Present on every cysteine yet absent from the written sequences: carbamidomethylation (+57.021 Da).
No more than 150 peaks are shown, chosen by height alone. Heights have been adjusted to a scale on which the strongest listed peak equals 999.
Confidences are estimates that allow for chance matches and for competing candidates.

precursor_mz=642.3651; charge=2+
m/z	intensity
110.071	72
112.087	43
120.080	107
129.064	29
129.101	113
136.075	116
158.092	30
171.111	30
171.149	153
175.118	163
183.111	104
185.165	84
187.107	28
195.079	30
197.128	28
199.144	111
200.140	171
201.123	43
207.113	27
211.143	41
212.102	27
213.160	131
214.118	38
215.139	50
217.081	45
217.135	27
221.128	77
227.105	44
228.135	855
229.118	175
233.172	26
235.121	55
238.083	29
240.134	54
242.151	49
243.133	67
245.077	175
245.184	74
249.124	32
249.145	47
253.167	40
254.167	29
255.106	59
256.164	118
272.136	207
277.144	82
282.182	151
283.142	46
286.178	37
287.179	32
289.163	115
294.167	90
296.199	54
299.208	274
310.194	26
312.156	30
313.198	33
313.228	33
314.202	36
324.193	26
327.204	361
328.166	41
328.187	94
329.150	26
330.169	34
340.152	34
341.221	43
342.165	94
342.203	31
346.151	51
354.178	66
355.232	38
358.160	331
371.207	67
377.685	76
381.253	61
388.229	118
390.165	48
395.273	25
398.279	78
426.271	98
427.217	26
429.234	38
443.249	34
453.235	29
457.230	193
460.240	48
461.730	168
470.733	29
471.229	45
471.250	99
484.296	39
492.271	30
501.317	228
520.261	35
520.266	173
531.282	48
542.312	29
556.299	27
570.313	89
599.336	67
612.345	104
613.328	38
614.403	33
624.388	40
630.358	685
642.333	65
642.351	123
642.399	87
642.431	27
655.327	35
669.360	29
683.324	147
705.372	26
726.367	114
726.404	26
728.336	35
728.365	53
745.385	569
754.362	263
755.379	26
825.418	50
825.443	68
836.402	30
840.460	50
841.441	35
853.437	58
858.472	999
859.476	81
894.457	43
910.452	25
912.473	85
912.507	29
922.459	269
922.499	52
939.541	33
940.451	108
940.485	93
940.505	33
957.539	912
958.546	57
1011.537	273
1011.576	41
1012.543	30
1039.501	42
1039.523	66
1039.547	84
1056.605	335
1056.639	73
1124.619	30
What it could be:
* QVVVLHVGNYR 90%
Modifications: none
Molecular formula: C58H94N18O15
Monoisotopic mass: 1282.7146 Da
Error: +0.8 ppm
Intensity explained: 36%
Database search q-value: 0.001
Neutral mass: 1282.716 Da
Labelled peaks: 110.07 -> imm(H) | 112.09 -> imm(R-NH3) | 136.08 -> imm(Y) | 158.09 -> y1-NH3+ | 175.12 -> y1+ | 200.14 -> a2+ | 228.14 -> b2+ | 299.21 -> a3+ | 327.20 -> b3+ | 398.28 -> a4+ | 426.27 -> b4+ | 728.37 -> y6-NH3+ | 745.39 -> y6+ | 841.44 -> y7-NH3+ | 858.47 -> y7+ | 859.48 -> y7+ M+1 | 940.49 -> y8-NH3+ | 957.54 -> y8+ | 958.55 -> y8+ M+1 | 1056.61 -> y9+

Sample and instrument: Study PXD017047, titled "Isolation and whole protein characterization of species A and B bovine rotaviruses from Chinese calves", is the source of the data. Source organism: Bos taurus. Cleaved with trypsin. The peptides were measured on TripleTOF 5600.